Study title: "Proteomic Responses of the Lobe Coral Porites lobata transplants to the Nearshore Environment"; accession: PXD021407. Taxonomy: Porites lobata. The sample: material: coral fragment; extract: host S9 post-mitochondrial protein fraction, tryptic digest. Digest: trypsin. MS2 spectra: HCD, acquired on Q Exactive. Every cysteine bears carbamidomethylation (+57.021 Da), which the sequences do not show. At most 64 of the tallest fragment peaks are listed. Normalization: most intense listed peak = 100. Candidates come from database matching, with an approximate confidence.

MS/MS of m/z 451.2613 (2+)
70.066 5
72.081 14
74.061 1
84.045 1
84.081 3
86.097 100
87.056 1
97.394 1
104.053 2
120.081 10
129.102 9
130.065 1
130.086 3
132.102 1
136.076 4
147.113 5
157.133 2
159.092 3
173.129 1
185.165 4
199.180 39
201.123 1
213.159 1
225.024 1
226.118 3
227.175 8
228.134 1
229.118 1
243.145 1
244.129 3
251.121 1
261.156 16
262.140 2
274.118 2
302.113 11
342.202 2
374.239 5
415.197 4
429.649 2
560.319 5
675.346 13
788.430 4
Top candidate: LLDWINK (99%)
PTMs: none
Formula: C43H68N10O11
Theoretical neutral mass: 900.5069 Da
Intensity explained: 81%
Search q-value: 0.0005
Neutral mass: 900.508 Da
Order not fixed by the main ion series: none
Assignments: 147.113 [y1]; 261.156 [y2]; 374.239 [y3]; 560.319 [y4]; 675.346 [y5]; 788.430 [y6]; 227.175 [b2]; 342.202 [b3]; 129.102 [y1-H2O]; 130.086 [y1-NH3]; 243.145 [y2-H2O]; 244.129 [y2-NH3]; 199.180 [a2]; 201.123 [int LD-CO]; 228.134 [int IN]; 229.118 [int LD]; 274.118 [int DW-CO]; 302.113 [int DW]; 415.197 [int LDW]; 84.081 [imm K-NH3]; 86.097 [imm L/I]; 87.056 [imm N]; 159.092 [imm W]